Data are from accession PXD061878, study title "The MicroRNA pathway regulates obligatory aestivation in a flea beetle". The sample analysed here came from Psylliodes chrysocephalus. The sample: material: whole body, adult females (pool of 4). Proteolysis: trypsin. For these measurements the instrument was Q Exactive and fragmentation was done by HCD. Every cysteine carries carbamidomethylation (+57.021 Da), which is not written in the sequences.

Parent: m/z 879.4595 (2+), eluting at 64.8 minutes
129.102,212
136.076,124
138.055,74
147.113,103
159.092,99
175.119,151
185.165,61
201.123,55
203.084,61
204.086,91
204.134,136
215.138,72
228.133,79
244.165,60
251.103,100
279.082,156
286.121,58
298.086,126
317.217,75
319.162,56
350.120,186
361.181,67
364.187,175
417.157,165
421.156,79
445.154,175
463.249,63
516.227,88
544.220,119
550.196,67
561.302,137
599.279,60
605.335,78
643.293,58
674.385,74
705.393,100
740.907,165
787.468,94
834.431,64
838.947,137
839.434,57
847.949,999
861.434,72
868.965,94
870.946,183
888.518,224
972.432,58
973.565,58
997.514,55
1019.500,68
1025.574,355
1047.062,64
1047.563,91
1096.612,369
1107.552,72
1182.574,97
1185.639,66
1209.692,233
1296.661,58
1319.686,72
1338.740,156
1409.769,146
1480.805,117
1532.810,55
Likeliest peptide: SYLVIYN[+0.9840]GELPTYPK
How sure: likely, 70%
Ions assigned:
129.102 → y1-H2O
136.076 → Imm-Y
147.113 → y1
244.165 → y2
251.103 → b2
364.187 → b3
463.249 → b4
605.335 → y5
870.946 → precursor-NH3^2
1019.500 → y9
1182.574 → y10